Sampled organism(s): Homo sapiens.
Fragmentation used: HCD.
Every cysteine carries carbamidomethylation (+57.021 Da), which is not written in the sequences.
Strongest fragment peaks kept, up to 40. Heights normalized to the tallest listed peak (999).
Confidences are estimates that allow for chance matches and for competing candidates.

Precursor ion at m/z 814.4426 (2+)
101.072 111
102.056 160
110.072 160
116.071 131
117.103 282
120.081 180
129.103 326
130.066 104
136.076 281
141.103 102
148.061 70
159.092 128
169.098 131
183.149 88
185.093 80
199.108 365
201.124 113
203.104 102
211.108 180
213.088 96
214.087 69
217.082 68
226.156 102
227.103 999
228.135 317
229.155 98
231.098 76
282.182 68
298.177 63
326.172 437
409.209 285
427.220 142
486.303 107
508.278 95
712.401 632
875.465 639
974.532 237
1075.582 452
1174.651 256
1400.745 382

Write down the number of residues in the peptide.
14 amino acid residues.

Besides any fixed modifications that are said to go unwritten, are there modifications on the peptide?
No, none.

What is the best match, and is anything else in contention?
VQPEVTVYPERTPL
P(correct): 0.99
Alternative assignments: none close

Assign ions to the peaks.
[(101.07, "immonium Q"), (102.06, "immonium E"), (136.08, "immonium Y"), (199.11, "internal-TP"), (201.12, "internal-VT"), (211.11, "b2-NH3+"), (227.10, "internal-PE"), (228.14, "b2+"), (229.16, "y2+"), (326.17, "internal-PEV"), (427.22, "internal-PEVT"), (486.30, "y4+"), (712.40, "y6+"), (875.47, "y7+"), (974.53, "y8+"), (1075.58, "y9+"), (1174.65, "y10+"), (1400.75, "y12+")]